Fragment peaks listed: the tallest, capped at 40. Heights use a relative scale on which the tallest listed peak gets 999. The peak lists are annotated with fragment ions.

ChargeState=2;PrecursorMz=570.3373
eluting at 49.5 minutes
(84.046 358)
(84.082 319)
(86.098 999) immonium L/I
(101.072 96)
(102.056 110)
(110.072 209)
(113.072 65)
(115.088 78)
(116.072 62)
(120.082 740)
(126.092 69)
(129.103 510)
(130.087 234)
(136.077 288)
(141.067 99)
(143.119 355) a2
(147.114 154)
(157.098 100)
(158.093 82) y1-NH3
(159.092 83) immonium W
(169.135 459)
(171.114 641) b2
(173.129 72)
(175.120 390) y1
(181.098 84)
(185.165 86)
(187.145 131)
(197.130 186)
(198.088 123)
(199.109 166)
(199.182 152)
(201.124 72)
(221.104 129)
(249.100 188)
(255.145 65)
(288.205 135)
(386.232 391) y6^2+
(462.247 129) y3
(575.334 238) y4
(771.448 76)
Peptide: AVPTPVITWR
Confidence in the match: 99%
Precursor mass error: +8.9 ppm
Explained intensity: 37%
Bonds covered: 5 of 9
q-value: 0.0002
Organism: Homo sapiens
Neutral mass: 1138.660 Da
Residues the ladder does not order: A1-V2, P3-T4, P5-V6, T8-W9

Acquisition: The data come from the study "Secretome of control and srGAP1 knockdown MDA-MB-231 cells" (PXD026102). Derived from Homo sapiens. Recorded for this sample: strain: MDA-MB-231; material: conditioned medium (secretome); health: breast cancer; time: 48 h conditioning. Proteolysis was carried out with trypsin. Spectra were acquired on Q Exactive HF.